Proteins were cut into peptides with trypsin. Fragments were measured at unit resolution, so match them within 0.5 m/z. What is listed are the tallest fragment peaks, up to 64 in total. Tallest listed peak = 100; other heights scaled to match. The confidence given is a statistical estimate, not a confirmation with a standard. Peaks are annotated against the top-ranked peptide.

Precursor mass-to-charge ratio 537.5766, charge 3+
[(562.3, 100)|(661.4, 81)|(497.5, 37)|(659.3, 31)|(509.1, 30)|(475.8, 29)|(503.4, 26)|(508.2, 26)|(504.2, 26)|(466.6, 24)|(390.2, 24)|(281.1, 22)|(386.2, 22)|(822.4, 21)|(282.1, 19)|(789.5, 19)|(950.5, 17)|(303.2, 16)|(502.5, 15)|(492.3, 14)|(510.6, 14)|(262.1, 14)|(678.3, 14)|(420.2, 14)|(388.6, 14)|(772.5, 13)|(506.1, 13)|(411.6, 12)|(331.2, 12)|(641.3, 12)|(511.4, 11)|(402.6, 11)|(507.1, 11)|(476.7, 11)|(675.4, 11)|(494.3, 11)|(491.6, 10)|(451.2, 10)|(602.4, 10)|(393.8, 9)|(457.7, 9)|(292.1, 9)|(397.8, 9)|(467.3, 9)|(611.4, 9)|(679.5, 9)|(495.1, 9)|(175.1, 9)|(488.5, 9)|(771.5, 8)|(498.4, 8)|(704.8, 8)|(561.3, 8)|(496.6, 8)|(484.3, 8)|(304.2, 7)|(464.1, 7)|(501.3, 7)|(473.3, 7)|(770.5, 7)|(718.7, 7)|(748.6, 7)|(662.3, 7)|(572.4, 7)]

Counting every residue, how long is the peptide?
13 residues.

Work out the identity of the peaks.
{"175.1": "y(1)", "262.1": "y(2)", "390.2": "y(3)", "562.3": "y(4)", "661.4": "y(5)", "331.2": "y(5)^2", "789.5": "y(6)", "386.2": "b(3)", "572.4": "b(5)", "659.3": "b(6)", "822.4": "b(7)", "411.6": "b(7)^2", "950.5": "b(8)", "475.8": "b(8)^2", "611.4": "b(10)^2", "675.4": "b(11)^2", "641.3": "b(6)-18", "602.4": "b(10)-18^2", "662.3": "y(5) M+1"}

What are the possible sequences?
NRDEGSYQVD(+57.02)QSR
Match confidence: probable, 90%

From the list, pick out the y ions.
y1, y2, y3, y4, y5 and y6.

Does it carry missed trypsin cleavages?
1: after R2.

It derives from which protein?
Neurexin-2 (Nrxn2, E9Q7X7, Mus musculus), residues 1660 to 1672; it is shared, with other genes numbering 2.

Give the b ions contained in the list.
b3, b5, b6, b7, b8, b10 and b11.